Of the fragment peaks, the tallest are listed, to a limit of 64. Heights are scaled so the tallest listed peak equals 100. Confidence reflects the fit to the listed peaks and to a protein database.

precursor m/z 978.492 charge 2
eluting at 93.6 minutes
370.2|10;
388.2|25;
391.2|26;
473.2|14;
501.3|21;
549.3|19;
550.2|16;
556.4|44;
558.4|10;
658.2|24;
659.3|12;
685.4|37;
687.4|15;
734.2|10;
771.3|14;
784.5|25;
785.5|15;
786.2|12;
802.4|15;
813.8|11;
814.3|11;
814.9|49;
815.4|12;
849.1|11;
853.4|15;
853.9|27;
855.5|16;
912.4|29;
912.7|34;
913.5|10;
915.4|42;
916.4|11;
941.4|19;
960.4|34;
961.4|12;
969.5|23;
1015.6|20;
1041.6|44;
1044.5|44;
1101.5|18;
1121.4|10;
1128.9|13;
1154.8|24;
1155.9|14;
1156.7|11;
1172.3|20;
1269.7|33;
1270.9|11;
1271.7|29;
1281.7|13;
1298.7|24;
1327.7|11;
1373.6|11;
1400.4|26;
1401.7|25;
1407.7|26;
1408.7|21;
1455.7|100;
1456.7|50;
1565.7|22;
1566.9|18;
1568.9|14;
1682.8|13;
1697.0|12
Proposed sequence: YSHIWDIEGAVEPAIGAK
Probability correct: 99%
Calculated monoisotopic mass: 1954.9789 Da
Intensity explained: 52%
Protein: Protochlorophyllide reductase (AB1Y20_011385, A0AB34IQG2)
Species: Prymnesium parvum
Measured neutral mass: 1954.969 Da
Fragment assignments: 370.2 -> y4-H2O or b3-H2O | 388.2 -> b3 or y4 | 473.2 -> a4 | 501.3 -> b4 | 556.4 -> y6 | 685.4 -> y7 | 687.4 -> b5 | 784.5 -> y8 | 785.5 -> y8 isotope | 802.4 -> b6 | 853.4 -> y16++ | 855.5 -> y9 | 912.7 -> y10 | 915.4 -> b7 | 916.4 -> b7 isotope | 969.5 -> precursor-H2O++ | 1041.6 -> y11 | 1044.5 -> b8 | 1101.5 -> b9 | 1154.8 -> y12 | 1155.9 -> y12 isotope | 1269.7 -> y13 | 1271.7 -> b11 | 1455.7 -> y14 | 1456.7 -> y14 isotope | 1568.9 -> y15

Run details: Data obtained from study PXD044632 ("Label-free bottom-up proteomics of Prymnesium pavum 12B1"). Organism of origin: Prymnesium parvum. Digestion of the proteins employed trypsin. Measured on Orbitrap Fusion (CID). Fragment tolerance: 0.5 m/z.